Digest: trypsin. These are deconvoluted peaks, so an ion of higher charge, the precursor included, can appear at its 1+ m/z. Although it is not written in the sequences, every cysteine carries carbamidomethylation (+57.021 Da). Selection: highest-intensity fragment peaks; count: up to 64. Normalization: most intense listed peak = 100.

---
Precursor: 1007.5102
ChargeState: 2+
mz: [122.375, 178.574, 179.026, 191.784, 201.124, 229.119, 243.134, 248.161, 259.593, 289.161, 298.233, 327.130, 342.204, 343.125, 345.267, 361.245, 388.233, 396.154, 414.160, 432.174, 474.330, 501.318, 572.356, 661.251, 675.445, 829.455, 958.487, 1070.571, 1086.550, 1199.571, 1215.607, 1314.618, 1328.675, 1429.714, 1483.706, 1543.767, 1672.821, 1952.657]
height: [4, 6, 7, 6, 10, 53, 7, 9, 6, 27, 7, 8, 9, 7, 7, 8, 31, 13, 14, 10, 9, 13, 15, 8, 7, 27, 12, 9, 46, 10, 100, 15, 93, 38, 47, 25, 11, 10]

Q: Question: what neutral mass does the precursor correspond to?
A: 2013.006 Da, from (m/z − 1.00728) × 2.

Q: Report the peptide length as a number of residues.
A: Length: 17 residues.

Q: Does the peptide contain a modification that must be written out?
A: No reportable modification.

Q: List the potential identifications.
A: VELENTLEQEQEALVNR
ID confidence: confident

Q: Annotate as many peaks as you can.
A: 289.16 (y_2+); 388.23 (y_3+); 501.32 (y_4+); 572.36 (y_5+); 829.46 (y_7+); 958.49 (y_8+); 1086.55 (y_9+); 1215.61 (y_10+); 1328.68 (y_11+); 1429.71 (y_12+); 1543.77 (y_13+); 1672.82 (y_14+); 229.12 (b_2+); 342.20 (b_3+); 201.12 (a_2+); 243.13 (int(EL))

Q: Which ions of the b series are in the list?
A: b2 and b3.

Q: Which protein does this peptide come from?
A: Coiled-coil domain-containing protein 6 isoform X1 (LOC118282320, A0A2H1V6X2, Spodoptera frugiperda), residues 181 to 197 (shared; other genes: 1).

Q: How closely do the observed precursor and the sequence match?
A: With a calculated m/z of 1007.5080, the error comes to +2.2 ppm.

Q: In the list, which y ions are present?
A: y2, y3, y4, y5, y7, y8, y9, y10, y11, y12, y13 and y14.